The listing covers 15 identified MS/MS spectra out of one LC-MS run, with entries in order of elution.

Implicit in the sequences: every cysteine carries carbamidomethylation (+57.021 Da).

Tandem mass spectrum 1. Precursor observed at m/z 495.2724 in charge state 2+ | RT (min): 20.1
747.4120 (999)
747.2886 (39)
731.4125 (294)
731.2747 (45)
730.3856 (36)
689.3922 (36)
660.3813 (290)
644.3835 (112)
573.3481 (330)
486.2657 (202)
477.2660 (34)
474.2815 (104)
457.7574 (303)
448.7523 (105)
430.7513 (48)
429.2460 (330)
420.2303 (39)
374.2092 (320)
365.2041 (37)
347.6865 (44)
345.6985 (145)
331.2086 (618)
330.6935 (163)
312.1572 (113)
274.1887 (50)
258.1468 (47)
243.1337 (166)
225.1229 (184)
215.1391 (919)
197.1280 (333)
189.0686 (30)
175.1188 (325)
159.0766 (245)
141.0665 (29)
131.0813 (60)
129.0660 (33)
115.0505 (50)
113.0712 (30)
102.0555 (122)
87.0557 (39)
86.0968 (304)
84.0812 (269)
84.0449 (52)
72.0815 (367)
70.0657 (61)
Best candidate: ELSSK(gg)GVR
Match confidence: 0.99
Runners-up: nothing close
Ions assigned:
747.4120 → y6
215.1391 → a2
331.2086 → y3
72.0815 → Imm-V
573.3481 → y4
175.1188 → y1
374.2092 → y6²⁺
86.0968 → Imm-L/I
660.3813 → y5
486.2657 → prec-H2O²⁺
225.1229 → b2-H2O
243.1337 → b2
330.6935 → y5²⁺
102.0555 → a1
312.1572 → b3-H2O
84.0449 → Imm-E-H2O
274.1887 → y2
430.7513 → y7²⁺
365.2041 → y6-H2O²⁺
730.3856 → y6-NH3

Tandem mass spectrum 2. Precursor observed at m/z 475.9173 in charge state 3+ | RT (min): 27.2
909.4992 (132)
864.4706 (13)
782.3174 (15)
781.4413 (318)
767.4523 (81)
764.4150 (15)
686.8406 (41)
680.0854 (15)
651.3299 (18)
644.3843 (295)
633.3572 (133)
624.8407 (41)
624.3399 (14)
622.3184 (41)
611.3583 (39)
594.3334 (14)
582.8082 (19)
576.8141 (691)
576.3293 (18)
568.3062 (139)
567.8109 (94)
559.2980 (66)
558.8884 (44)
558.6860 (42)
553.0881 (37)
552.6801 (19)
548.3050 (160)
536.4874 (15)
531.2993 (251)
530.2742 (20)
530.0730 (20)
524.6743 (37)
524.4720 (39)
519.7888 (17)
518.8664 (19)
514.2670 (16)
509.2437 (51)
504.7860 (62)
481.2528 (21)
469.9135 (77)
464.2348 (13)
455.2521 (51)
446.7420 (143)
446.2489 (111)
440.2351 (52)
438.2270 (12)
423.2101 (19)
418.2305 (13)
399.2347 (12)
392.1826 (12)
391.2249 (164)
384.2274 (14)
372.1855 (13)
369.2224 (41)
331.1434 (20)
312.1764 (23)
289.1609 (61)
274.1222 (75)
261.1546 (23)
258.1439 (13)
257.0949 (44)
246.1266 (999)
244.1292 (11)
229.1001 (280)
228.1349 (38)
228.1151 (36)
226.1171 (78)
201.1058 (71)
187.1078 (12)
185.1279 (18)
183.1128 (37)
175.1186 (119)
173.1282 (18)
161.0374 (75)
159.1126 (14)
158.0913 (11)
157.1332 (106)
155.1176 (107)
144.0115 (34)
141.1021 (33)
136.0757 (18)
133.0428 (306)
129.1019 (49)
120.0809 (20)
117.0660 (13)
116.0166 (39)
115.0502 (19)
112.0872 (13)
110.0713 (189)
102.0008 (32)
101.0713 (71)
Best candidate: CLGSVQHLK(gg)NR
Match confidence: 0.99
Runners-up: nothing close
Ions assigned:
246.1266 → a2
576.8141 → y9²⁺
781.4413 → y5
133.0428 → a1
644.3843 → y4
531.2993 → y3
110.0713 → Imm-H
391.2249 → y5²⁺
548.3050 → y8²⁺
446.7420 → y6-NH3²⁺
568.3062 → y9-NH3²⁺
633.3572 → y10²⁺
909.4992 → y6
175.1186 → y1
567.8109 → y9-H2O²⁺
226.1171 → int(GSV-H2O)
469.9135 → prec-H2O³⁺
274.1222 → b2
101.0713 → Imm-Q
504.7860 → y7²⁺
289.1609 → y2
455.2521 → y6²⁺
624.8407 → y10-NH3²⁺
228.1349 → int(VQ)
331.1434 → b3
514.2670 → y3-NH3
764.4150 → y5-NH3
159.1126 → int(SV-CO)
112.0872 → Imm-R-NH3
372.1855 → int(GSVQ)
258.1439 → int(LGS)
187.1078 → int(SV)
244.1292 → int(GSV)
158.0913 → y1-NH3

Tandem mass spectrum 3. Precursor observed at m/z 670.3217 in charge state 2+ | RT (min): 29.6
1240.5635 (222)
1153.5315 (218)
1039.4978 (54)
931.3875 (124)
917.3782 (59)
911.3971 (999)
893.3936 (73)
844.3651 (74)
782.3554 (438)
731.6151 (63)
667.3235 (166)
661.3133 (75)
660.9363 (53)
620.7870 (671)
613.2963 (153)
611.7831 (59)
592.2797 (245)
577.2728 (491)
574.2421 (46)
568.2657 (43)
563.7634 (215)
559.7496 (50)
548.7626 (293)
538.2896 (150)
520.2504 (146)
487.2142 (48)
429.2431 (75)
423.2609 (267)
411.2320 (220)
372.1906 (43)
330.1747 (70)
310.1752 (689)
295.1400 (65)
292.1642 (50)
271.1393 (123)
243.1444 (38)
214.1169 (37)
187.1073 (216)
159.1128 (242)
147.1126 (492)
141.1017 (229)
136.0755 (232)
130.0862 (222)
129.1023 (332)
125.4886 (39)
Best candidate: VSK(gg)EDEDIYK
Match confidence: 0.99
Runners-up: nothing close
Ions assigned:
911.3971 → y7
310.1752 → y2
620.7870 → y9²⁺
147.1126 → y1
577.2728 → y8²⁺
782.3554 → y6
129.1023 → y1-H2O
423.2609 → y3
159.1128 → a2
136.0755 → Imm-Y
130.0862 → y1-NH3
1240.5635 → y9
411.2320 → b3-H2O
1153.5315 → y8
187.1073 → b2
667.3235 → y5
538.2896 → y4
429.2431 → b3
661.3133 → prec-H2O²⁺
893.3936 → y7-H2O
330.1747 → int(SK(gg))
917.3782 → b7
611.7831 → y9-H2O²⁺
292.1642 → y2-H2O
487.2142 → int(K(gg)ED)
574.2421 → int(SK(gg)ED)
568.2657 → y8-H2O²⁺

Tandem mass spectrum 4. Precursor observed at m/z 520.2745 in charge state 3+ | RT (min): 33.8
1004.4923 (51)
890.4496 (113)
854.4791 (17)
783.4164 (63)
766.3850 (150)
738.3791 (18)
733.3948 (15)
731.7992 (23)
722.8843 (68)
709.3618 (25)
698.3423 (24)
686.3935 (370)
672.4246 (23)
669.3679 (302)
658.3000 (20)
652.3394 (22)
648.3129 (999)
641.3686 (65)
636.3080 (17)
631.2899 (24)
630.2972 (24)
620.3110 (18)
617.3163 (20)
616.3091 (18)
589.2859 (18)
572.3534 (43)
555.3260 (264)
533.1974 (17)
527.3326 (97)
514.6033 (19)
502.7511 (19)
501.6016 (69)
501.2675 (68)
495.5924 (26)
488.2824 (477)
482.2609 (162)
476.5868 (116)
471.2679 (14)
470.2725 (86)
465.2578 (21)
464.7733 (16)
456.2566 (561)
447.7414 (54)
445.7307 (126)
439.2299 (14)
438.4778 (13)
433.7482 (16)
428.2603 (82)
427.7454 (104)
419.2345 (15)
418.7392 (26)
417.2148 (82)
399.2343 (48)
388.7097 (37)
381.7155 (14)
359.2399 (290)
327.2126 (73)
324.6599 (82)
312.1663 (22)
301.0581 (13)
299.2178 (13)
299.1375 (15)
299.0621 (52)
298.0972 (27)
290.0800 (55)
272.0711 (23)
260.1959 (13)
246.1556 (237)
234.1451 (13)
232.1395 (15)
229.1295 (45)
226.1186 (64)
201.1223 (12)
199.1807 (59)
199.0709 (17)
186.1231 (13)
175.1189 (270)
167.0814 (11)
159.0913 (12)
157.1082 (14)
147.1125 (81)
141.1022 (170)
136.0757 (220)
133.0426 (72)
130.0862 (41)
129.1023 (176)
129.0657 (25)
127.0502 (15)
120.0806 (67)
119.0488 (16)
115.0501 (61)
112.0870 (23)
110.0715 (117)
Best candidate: RGLEVNK(gg)CEIAR
Match confidence: 0.99
Runners-up: nothing close
Ions assigned:
648.3129 → y5
456.2566 → b4
488.2824 → y4
669.3679 → b6
359.2399 → y3
175.1189 → y1
555.3260 → b5
246.1556 → y2
445.7307 → y6²⁺
890.4496 → y6
527.3326 → a5
470.2725 → y4-H2O
324.6599 → y5²⁺
428.2603 → a4
327.2126 → b3
133.0426 → Imm-C(cam)
641.3686 → a6
290.0800 → int(CE)
447.7414 → b7-NH3²⁺
1004.4923 → y7
229.1295 → y2-NH3
631.2899 → y5-NH3
630.2972 → y5-H2O
272.0711 → int(CE-H2O)
112.0870 → Imm-R-NH3
652.3394 → b6-NH3
502.7511 → y7²⁺
514.6033 → prec-NH3³⁺
439.2299 → b4-NH3
157.1082 → y1-H2O
299.2178 → a3

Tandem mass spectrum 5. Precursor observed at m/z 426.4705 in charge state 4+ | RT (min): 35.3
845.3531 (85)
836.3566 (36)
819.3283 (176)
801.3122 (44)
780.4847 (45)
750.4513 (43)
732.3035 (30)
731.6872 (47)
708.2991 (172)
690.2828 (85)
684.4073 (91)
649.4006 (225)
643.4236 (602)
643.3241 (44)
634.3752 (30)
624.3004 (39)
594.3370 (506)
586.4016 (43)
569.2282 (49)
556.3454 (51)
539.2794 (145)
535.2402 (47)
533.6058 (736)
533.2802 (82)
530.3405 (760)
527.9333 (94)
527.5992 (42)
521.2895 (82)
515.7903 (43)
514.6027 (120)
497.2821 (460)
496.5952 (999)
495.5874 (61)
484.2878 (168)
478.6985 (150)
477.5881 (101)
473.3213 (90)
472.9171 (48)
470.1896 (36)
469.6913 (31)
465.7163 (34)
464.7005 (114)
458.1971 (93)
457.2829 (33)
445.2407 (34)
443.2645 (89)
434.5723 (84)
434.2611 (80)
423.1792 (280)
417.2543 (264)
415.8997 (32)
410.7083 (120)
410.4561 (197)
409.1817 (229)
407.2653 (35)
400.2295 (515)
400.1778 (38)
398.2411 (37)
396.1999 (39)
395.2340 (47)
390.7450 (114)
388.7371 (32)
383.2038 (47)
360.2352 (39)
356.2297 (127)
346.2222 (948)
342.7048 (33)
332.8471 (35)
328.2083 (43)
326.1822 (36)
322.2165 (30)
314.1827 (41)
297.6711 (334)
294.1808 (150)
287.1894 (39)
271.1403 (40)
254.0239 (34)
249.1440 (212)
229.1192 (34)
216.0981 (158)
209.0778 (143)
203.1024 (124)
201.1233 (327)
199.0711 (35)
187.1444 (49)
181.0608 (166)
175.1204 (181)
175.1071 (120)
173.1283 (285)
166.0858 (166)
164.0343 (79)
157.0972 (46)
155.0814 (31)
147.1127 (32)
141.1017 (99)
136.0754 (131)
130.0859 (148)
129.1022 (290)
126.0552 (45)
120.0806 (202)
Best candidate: SQADRDYSHLLK(gg)R
Match confidence: 0.99
Runners-up: nothing close
Ions assigned:
496.5952 → y11³⁺
530.3405 → y3
643.4236 → y4
400.2295 → y2-NH3
417.2543 → y2
175.1204 → y1
819.3283 → b7-NH3
216.0981 → b2
539.2794 → y12³⁺
136.0754 → Imm-Y
390.7450 → y5²⁺
458.1971 → int(ADRD)
434.5723 → y9³⁺
434.2611 → y6²⁺
472.9171 → y10³⁺
780.4847 → y5
515.7903 → y7²⁺
836.3566 → b7
199.0711 → b2-NH3
322.2165 → y4²⁺

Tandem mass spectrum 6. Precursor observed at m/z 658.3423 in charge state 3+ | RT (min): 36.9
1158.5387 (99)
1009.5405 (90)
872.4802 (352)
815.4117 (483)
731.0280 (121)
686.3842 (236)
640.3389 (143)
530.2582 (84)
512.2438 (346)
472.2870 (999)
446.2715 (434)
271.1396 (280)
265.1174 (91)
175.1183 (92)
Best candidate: TK(gg)TYVQEHSVVDPVTR
Match confidence: 0.90
Runners-up: nothing close
Ions assigned:
472.2870 → y4
815.4117 → y14²⁺
872.4802 → y8
686.3842 → y6
175.1183 → y1
265.1174 → int(TY)
1009.5405 → y9

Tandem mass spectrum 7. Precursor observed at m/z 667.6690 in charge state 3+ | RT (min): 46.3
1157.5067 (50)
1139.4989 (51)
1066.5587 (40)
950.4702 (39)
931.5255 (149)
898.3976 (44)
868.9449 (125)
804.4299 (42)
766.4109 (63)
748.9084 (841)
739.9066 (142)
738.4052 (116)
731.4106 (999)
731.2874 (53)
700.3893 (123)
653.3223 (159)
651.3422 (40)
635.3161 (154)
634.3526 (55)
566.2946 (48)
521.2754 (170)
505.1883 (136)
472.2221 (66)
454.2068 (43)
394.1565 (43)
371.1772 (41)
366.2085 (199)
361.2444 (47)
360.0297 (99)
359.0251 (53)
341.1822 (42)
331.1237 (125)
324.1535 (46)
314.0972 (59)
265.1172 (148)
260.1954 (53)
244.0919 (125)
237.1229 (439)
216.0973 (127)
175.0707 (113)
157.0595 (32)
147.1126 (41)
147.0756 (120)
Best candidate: TYEEGLK(gg)HEANNLQLK
Match confidence: 0.90
Runners-up: nothing close
Ions assigned:
237.1229 → a2
265.1172 → b2
739.9066 → y12²⁺
505.1883 → b4-H2O
868.9449 → y14²⁺
260.1954 → y2
394.1565 → b3
804.4299 → y13²⁺
147.1126 → y1
1066.5587 → y9
950.4702 → y15²⁺

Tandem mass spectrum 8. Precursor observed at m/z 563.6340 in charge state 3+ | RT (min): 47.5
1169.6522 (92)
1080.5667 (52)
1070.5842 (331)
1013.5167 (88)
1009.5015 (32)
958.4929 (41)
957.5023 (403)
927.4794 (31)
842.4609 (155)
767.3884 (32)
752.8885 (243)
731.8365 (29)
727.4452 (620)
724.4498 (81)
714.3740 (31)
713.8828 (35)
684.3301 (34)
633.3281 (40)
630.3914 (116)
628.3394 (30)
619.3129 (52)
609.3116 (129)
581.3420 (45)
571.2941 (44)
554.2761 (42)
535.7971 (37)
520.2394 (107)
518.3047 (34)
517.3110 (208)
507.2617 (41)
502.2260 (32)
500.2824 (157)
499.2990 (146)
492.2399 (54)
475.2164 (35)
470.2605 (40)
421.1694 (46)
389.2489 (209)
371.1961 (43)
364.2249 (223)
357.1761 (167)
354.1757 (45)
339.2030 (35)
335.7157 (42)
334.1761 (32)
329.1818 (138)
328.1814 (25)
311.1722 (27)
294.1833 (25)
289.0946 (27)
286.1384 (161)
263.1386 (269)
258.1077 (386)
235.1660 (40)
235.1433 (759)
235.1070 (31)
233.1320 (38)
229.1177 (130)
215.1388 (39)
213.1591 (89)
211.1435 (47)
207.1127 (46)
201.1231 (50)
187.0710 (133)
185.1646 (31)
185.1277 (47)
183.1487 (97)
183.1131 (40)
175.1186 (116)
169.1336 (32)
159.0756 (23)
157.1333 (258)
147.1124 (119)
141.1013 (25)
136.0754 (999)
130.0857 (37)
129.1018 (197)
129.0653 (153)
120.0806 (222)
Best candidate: VYAGEVLDDPIQK(gg)K
Match confidence: 0.99
Runners-up: nothing close
Ions assigned:
136.0754 → Imm-Y
235.1433 → a2
727.4452 → y5
957.5023 → y7
258.1077 → int(AGE)
1070.5842 → y8
263.1386 → b2
364.2249 → y5²⁺
389.2489 → y2
517.3110 → y3
129.1018 → y1-H2O
357.1761 → int(AGEV)
286.1384 → int(GEV)
500.2824 → y3-NH3
842.4609 → y6
129.0653 → int(AG)
499.2990 → y3-H2O
187.0710 → int(GE)
229.1177 → int(EV)
147.1124 → y1
630.3914 → y4
520.2394 → b5
183.1487 → int(PI-CO)
1169.6522 → y9
213.1591 → int(VL)
619.3129 → b6
201.1231 → int(EV-CO)
211.1435 → int(PI)
421.1694 → int(YAGE)
207.1127 → int(YA-CO)
581.3420 → int(PIQK(gg))
535.7971 → y8²⁺
130.0857 → y1-NH3
713.8828 → y12²⁺
339.2030 → int(PIQ)
334.1761 → b3
502.2260 → b5-H2O
714.3740 → b7-H2O
235.1070 → int(YA)
185.1646 → int(VL-CO)
159.0756 → int(GE-CO)

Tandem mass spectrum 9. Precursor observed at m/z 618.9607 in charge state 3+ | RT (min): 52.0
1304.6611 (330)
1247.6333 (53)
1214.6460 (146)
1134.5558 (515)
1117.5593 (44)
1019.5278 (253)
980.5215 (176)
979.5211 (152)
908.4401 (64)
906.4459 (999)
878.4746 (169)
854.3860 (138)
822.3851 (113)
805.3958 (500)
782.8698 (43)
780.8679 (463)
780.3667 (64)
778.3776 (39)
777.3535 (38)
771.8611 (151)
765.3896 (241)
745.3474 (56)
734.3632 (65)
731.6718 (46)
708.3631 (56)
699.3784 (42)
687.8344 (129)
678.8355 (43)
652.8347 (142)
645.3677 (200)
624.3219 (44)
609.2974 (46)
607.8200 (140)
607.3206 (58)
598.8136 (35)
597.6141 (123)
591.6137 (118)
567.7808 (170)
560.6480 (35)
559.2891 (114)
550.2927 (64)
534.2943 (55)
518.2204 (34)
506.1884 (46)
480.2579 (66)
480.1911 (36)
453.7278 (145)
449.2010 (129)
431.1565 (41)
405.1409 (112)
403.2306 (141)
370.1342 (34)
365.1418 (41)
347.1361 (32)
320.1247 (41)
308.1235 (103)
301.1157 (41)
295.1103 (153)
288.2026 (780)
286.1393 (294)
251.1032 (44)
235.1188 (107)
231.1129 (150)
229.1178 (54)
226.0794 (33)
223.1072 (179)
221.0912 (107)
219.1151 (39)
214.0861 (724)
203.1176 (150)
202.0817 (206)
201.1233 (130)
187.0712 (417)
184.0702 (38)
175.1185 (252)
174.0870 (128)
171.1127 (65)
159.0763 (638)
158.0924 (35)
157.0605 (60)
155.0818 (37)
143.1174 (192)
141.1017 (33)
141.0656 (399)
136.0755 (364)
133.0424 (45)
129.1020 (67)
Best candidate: GENSYGLDITCK(gg)DLR
Match confidence: 0.99
Runners-up: nothing close
Ions assigned:
906.4459 → y6
288.2026 → y2
159.0763 → a2
1134.5558 → y8
805.3958 → y5
187.0712 → b2
136.0755 → Imm-Y
1304.6611 → y10
286.1393 → int(GLD)
1019.5278 → y7
175.1185 → y1
202.0817 → int(NS)
645.3677 → y4
143.1174 → int(GL-CO)
223.1072 → int(SY-CO)
567.7808 → y8²⁺
453.7278 → y6²⁺
652.8347 → y10²⁺
403.2306 → y3
201.1233 → int(LD-CO)
449.2010 → int(YGLD)
174.0870 → int(NS-CO)
221.0912 → int(YG)
308.1235 → int(SYG)
734.3632 → y11²⁺
171.1127 → int(GL)
229.1178 → int(LD)
1247.6333 → y9
133.0424 → Imm-C(cam)
251.1032 → int(SY)
624.3219 → y9²⁺
301.1157 → b3
184.0702 → int(NS-H2O)
158.0924 → y1-NH3
370.1342 → b4-H2O

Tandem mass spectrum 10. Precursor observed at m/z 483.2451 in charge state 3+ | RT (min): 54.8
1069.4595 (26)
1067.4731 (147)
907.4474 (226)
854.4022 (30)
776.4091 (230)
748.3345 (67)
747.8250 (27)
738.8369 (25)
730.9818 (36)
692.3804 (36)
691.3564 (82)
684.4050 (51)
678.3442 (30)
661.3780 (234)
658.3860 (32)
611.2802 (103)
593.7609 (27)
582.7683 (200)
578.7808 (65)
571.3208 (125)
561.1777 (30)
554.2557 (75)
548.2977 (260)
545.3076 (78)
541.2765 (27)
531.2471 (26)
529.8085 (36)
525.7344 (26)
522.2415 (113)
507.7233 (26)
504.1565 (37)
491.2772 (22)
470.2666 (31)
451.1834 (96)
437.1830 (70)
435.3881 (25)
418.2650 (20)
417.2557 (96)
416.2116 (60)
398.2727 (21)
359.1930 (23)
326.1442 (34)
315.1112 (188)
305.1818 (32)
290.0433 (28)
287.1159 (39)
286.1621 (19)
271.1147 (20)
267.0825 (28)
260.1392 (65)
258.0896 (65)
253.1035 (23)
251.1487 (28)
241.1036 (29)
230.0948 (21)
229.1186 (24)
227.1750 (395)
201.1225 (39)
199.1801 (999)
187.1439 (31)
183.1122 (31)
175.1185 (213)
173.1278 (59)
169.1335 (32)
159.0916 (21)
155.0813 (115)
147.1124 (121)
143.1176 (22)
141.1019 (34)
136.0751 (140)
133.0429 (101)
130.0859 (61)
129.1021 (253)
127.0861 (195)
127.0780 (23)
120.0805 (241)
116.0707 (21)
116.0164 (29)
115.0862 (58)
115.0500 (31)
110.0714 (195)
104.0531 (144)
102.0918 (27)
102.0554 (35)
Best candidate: LLGPCMDIMK(gg)R
Match confidence: 0.99
Runners-up: nothing close
Ions assigned:
199.1801 → a2
227.1750 → b2
548.2977 → y3
661.3780 → y4
776.4091 → y5
907.4474 → y6
175.1185 → y1
582.7683 → y8²⁺
127.0861 → int(GP-CO)
315.1112 → int(GPC)
1067.4731 → y7
104.0531 → Imm-M
155.0813 → int(GP)
611.2802 → y9²⁺
133.0429 → Imm-C(cam)
417.2557 → y2
258.0896 → int(PC)
201.1225 → int(DI-CO)
504.1565 → int(PCMD)
541.2765 → b5
525.7344 → y7-NH3²⁺
229.1186 → int(DI)
230.0948 → int(PC-CO)

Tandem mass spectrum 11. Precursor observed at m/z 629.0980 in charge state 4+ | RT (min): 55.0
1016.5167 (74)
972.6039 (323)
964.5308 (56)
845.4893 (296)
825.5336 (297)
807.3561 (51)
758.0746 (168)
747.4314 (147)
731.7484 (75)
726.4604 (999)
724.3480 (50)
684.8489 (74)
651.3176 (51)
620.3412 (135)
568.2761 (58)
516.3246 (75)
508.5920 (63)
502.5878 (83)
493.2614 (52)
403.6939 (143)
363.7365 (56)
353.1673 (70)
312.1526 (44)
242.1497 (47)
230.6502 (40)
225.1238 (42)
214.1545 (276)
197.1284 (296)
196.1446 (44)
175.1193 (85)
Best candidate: QISQEHTPVALEAHFVPLVK(gg)R
Match confidence: 0.90
Runners-up: nothing close
Ions assigned:
726.4604 → y5
972.6039 → y7
825.5336 → y6
197.1284 → int(PV)
845.4893 → y14²⁺
214.1545 → a2
758.0746 → y19³⁺
747.4314 → y12²⁺
403.6939 → b7-H2O²⁺
175.1193 → y1
516.3246 → y3
353.1673 → b6-H2O²⁺
568.2761 → b5-H2O
363.7365 → y5²⁺
964.5308 → y16²⁺
807.3561 → b7-NH3
242.1497 → b2
312.1526 → b3-NH3
225.1238 → b2-NH3

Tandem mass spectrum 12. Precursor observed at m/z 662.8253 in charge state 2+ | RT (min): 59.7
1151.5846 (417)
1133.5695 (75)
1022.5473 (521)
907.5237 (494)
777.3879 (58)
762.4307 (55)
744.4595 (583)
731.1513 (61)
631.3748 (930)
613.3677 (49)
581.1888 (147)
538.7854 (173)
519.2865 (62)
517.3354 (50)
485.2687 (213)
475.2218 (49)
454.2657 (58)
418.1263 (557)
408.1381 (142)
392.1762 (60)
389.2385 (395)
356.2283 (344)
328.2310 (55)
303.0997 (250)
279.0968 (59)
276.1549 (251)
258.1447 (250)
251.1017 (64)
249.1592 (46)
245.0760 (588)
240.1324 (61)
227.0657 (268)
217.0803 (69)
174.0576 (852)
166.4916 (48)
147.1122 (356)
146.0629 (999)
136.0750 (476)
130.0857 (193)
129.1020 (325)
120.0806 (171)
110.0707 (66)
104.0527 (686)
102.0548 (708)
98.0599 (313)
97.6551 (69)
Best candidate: (ac)-MEDYIK(gg)IEK
Match confidence: 0.99
Runners-up: nothing close
Ions assigned:
146.0629 → a1
631.3748 → y4
174.0576 → b1
102.0548 → Imm-E
104.0527 → Imm-M
245.0760 → int(ED)
744.4595 → y5
418.1263 → b3
1022.5473 → y7
907.5237 → y6
136.0750 → Imm-Y
1151.5846 → y8
389.2385 → y3
147.1122 → y1
356.2283 → int(IK(gg))
129.1020 → y1-H2O
227.0657 → int(ED-H2O)
276.1549 → y2
258.1447 → y2-H2O
303.0997 → b2
485.2687 → int(K(gg)IE)
130.0857 → y1-NH3
581.1888 → b4
408.1381 → int(EDY)
1133.5695 → y8-H2O
217.0803 → int(ED-CO)
251.1017 → int(DY-CO)
519.2865 → int(YIK(gg))
279.0968 → int(DY)
454.2657 → y6²⁺
328.2310 → int(IK(gg)-CO)
613.3677 → y4-H2O

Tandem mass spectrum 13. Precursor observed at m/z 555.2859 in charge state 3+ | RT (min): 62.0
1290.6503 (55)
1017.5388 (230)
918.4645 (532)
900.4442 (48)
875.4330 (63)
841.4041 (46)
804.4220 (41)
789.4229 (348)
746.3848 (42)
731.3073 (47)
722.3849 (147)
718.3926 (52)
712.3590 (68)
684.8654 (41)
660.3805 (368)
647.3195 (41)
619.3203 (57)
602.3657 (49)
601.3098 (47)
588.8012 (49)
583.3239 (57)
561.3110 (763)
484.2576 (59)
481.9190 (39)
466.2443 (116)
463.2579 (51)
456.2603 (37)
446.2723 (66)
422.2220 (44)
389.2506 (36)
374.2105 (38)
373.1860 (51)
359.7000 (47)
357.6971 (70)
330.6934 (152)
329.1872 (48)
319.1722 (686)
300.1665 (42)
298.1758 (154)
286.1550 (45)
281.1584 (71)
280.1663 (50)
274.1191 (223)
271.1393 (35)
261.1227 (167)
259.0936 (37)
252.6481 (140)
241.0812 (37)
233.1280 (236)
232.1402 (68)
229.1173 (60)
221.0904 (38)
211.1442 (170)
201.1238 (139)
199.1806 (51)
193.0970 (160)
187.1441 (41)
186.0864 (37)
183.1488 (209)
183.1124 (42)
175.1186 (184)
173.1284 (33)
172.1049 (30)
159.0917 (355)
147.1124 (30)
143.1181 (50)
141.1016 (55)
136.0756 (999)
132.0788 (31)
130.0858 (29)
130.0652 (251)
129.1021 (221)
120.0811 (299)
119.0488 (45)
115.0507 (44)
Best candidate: YPLSWVEEVK(gg)SGR
Match confidence: 0.99
Runners-up: nothing close
Ions assigned:
136.0756 → Imm-Y
561.3110 → y4
319.1722 → y3
918.4645 → y7
660.3805 → y5
159.0917 → Imm-W
789.4229 → y6
233.1280 → a2
1017.5388 → y8
274.1191 → int(SW)
183.1488 → int(PL-CO)
175.1186 → y1
211.1442 → int(PL)
261.1227 → b2
298.1758 → int(PLS)
330.6934 → y5²⁺
201.1238 → int(LS)
281.1584 → y4²⁺
232.1402 → y2
875.4330 → b7
229.1173 → int(VE)
484.2576 → int(PLSW)
619.3203 → a5
583.3239 → int(PLSWV)
1290.6503 → y10
718.3926 → a6
373.1860 → int(SWV)
280.1663 → int(PLS-H2O)
900.4442 → y7-H2O
286.1550 → int(WV)
746.3848 → b6
183.1124 → int(LS-H2O)
647.3195 → b5
374.2105 → b3
259.0936 → int(EE)
241.0812 → int(EE-H2O)
173.1284 → int(LS-CO)

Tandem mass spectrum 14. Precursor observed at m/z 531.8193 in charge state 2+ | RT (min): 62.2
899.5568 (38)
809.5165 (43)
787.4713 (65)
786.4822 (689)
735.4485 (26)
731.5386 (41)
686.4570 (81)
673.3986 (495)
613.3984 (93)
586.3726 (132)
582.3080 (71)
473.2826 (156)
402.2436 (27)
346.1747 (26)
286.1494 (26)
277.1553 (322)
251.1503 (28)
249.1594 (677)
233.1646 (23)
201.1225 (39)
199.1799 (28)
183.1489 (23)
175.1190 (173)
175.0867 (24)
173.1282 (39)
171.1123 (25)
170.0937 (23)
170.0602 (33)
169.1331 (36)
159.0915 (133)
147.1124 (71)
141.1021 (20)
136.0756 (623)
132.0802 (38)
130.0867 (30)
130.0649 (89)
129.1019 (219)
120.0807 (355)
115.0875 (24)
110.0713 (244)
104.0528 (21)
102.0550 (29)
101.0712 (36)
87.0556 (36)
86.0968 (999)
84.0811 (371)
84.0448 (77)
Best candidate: YLLSLAVQR
Match confidence: 0.99
Runners-up: nothing close
Ions assigned:
86.0968 → Imm-L/I
786.4822 → y7
249.1594 → a2
136.0756 → Imm-Y
673.3986 → y6
277.1553 → b2
175.1190 → y1
473.2826 → y4
586.3726 → y5
84.0448 → Imm-Q-NH3
201.1225 → int(LS)
173.1282 → int(LS-CO)
899.5568 → y8
101.0712 → Imm-Q
402.2436 → y3
286.1494 → y2-NH3
171.1123 → int(AV)

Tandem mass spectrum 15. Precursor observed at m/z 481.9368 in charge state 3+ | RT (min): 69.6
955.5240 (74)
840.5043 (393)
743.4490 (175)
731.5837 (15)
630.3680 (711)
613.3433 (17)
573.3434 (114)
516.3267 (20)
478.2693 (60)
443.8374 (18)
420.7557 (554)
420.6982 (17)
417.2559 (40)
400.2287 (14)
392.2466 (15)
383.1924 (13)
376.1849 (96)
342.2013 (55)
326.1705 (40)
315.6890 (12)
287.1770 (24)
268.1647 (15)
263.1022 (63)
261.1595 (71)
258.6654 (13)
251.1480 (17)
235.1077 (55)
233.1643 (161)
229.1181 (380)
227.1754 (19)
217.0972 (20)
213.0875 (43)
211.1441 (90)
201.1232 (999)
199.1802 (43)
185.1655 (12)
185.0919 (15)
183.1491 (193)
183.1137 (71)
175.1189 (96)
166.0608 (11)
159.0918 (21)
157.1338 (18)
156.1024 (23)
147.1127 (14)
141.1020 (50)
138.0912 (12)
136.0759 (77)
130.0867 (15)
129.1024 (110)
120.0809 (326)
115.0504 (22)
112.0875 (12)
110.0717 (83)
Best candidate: DLLFDPLGGVK(gg)R
Match confidence: 0.99
Runners-up: nothing close
Ions assigned:
201.1232 → a2
630.3680 → y5
420.7557 → y7²⁺
840.5043 → y7
229.1181 → b2
120.0809 → Imm-F
183.1491 → int(PL-CO)
743.4490 → y6
233.1643 → int(LF-CO)
573.3434 → y4
376.1849 → int(LFD)
175.1189 → y1
211.1441 → int(PL)
955.5240 → y8
261.1595 → int(LF)
263.1022 → int(FD)
478.2693 → y8²⁺
235.1077 → int(FD-CO)
342.2013 → b3
213.0875 → int(DP)
199.1802 → int(LL-CO)
326.1705 → int(DPL)
417.2559 → y2
287.1770 → y4²⁺
115.0504 → int(GG)
516.3267 → y3
227.1754 → int(LL)
613.3433 → y5-NH3
268.1647 → int(PLG)
185.0919 → int(DP-CO)
400.2287 → y2-NH3
258.6654 → y3²⁺
383.1924 → int(DPLG)
315.6890 → y5²⁺
112.0875 → Imm-R-NH3

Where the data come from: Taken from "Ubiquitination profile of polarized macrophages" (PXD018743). The biological material was derived from Mus musculus. The study profiles protein ubiquitination in mouse macrophages polarized by different stimuli. Macrophages treated with PBS (control), LPS (pro-inflammatory) or IL-4 (alternative stimulation) were subjected to ubiquitin-remnant (K-ε-GG) peptide enrichment and label-free LC-MS/MS, one run per condition. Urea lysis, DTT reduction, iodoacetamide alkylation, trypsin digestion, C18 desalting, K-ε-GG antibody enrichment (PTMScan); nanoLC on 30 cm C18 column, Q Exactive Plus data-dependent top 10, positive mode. Experimental condition: material: macrophages; treatment: lipopolysaccharide; extract: K-ε-GG ubiquitin remnant peptide enrichment. The protein sample was treated with trypsin for digestion. Peptide fragmentation: HCD.